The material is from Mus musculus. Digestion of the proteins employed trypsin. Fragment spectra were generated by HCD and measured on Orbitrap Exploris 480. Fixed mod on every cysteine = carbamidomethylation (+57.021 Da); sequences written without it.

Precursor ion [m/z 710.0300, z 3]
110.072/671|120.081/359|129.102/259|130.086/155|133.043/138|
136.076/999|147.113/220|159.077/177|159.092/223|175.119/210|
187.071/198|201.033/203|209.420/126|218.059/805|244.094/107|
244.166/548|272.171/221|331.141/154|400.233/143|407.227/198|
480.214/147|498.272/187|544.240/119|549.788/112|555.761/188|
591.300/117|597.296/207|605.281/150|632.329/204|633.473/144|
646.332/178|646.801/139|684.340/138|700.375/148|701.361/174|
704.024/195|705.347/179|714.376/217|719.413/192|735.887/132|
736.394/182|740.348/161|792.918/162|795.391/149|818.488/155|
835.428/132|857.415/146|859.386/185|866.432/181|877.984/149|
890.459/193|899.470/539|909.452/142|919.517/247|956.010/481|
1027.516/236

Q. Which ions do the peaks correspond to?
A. 147.113 is y1; 244.166 is y2; 407.227 is y3; 719.413 is y6; 818.488 is y7; 919.517 is y8; 714.376 is y12(2+); 899.470 is y15(2+); 956.010 is y16(2+); 218.059 is b2; 331.141 is b3; 605.281 is b10(2+); 705.347 is b12(2+); 129.102 is y1-18; 130.086 is y1-17; 890.459 is y15-18(2+); 1027.516 is y17-17(2+); 646.801 is b11-18(2+); 704.024 is parent-18(3+); 110.072 is imm. H; 133.043 is imm. C(cam); 136.076 is imm. Y

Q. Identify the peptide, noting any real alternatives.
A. GCLEQLHHYATVALQYPK (very high)

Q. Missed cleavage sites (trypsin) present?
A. Missed cleavages: none.